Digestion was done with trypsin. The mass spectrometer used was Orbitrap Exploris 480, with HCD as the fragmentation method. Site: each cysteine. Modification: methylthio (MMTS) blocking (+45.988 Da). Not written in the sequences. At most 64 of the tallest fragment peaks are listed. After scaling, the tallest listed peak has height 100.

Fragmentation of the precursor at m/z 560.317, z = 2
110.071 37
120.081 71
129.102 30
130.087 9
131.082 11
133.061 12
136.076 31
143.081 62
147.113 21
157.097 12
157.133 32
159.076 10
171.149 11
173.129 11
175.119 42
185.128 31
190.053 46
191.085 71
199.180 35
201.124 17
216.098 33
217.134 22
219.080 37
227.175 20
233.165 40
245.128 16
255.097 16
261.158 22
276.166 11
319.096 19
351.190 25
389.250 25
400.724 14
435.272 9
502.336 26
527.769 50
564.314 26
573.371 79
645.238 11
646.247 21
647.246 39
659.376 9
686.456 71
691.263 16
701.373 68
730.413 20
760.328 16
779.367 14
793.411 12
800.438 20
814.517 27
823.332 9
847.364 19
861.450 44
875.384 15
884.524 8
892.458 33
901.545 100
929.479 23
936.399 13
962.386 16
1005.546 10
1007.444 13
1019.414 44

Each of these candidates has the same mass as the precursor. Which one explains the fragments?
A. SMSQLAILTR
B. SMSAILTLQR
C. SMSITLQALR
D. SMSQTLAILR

A, namely SMSQLAILTR. How many b and y ions match? 9 for A, 4 for B, 4 for C and 5 for D.

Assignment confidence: 0.99
What each peak is:
m/z 175.119: y1
m/z 276.166: y2
m/z 389.250: y3
m/z 502.336: y4
m/z 573.371: y5
m/z 686.456: y6
m/z 814.517: y7
m/z 901.545: y8
m/z 219.080: b2
m/z 884.524: y8-NH3
m/z 191.085: a2